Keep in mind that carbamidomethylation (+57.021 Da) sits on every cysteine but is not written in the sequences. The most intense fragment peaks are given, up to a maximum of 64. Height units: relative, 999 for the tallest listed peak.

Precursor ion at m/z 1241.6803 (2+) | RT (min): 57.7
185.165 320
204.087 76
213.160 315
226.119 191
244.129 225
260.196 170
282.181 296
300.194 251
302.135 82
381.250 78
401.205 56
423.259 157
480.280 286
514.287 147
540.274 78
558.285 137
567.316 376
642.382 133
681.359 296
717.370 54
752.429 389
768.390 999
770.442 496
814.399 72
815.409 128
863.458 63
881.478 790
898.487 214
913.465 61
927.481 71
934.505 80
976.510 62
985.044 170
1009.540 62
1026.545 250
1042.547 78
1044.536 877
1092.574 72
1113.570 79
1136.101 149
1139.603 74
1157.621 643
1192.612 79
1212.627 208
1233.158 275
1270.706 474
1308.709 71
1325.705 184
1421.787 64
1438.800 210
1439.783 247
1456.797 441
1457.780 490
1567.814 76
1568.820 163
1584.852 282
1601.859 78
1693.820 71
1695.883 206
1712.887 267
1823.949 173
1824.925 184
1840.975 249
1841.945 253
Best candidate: IVSVDKQQQWLLYLSNSGYLK
Estimated probability: 90%
Mass error: +7.8 ppm
Share of listed intensity explained: 83%
Bonds covered: 18 of 20
Species: Homo sapiens
Neutral mass: 2481.346 Da
Stretches of unproven order: I1-V2, L20-K21
Fragment ions:
* 260.196 = y2
* 423.259 = y3
* 480.280 = y4
* 567.316 = y5
* 681.359 = y6
* 768.390 = y7
* 881.478 = y8
* 1044.536 = y9
* 1157.621 = y10
* 1270.706 = y11
* 1456.797 = y12
* 1584.852 = y13
* 1712.887 = y14
* 1840.975 = y15
* 985.044 = y16²⁺
* 1042.547 = y17²⁺
* 213.160 = b2
* 300.194 = b3
* 514.287 = b5
* 642.382 = b6
* 770.442 = b7
* 898.487 = b8
* 1026.545 = b9
* 1212.627 = b10
* 1325.705 = b11
* 1438.800 = b12
* 1601.859 = b13
* 863.458 = y8-H2O
* 1139.603 = y10-H2O
* 1439.783 = y12-NH3
* 1567.814 = y13-NH3
* 1695.883 = y14-NH3
* 1823.949 = y15-NH3
* 976.510 = y16-NH3²⁺
* 282.181 = b3-H2O
* 381.250 = b4-H2O
* 752.429 = b7-H2O
* 1009.540 = b9-NH3
* 1308.709 = b11-NH3
* 1421.787 = b12-NH3
* 185.165 = a2
* 1233.158 = precursor-NH3²⁺
* 244.129 = internal-DK
* 302.135 = internal-SVD
* 401.205 = internal-VSVD

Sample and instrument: The biological source of the sample is Homo sapiens. Conditions of this sample: strain: HEK293T; material: cells; treatment: paclitaxel (mitotic arrest); time: mitosis; medium: DMEM with 10% fetal bovine serum; extract: anti-FLAG immunoprecipitation, in-gel digest. The protein sample was treated with trypsin for digestion. MS instrument: Q Exactive HF | fragmentation: HCD.